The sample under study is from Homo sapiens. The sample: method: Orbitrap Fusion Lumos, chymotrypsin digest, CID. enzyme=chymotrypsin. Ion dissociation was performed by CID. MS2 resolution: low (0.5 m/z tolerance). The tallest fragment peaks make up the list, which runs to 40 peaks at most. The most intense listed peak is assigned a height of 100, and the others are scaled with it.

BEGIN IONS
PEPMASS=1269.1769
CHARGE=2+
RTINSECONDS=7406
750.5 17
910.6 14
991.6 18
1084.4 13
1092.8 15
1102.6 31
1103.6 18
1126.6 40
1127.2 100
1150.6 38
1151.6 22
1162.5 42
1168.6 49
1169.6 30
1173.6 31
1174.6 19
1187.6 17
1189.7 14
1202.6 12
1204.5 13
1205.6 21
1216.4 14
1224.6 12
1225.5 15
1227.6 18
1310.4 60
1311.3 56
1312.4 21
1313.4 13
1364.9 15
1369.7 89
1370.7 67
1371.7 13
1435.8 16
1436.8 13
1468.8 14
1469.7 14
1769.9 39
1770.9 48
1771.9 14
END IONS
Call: LTAPGSQLPGFVPVAPIC[+57.0215]TDKINAA
Probability correct: 90%
Alternatives: n/a
Formula: C114H185N29O34S; Monoisotopic mass: 2536.3359 Da; Mass error: +1.3 ppm; Cleavages seen: 8 of 24; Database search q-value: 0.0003; Protein match: Putative protein-lysine deacylase ABHD14B (ABHD14B, Q96IU4); Species: Homo sapiens; Precursor neutral mass: 2536.339 Da; Termini: one end was not made by the enzyme
Peak annotations: y10 (1102.6), y11 (1173.6), y13 (1369.7), y14 (1468.8), y17 (1769.9), y22(2+) (1126.6), y23(2+) (1162.5), b12 (1168.6), b14 (1364.9), b15 (1435.8), b24(2+) (1224.6), y10-18 (1084.4), b8-18 (750.5), b12-18 (1150.6), y10 13C (1103.6), b12 13C (1169.6), y11 13C (1174.6), y13 13C (1370.7), b15 13C (1436.8), y14 13C (1469.7), y17 13C (1770.9)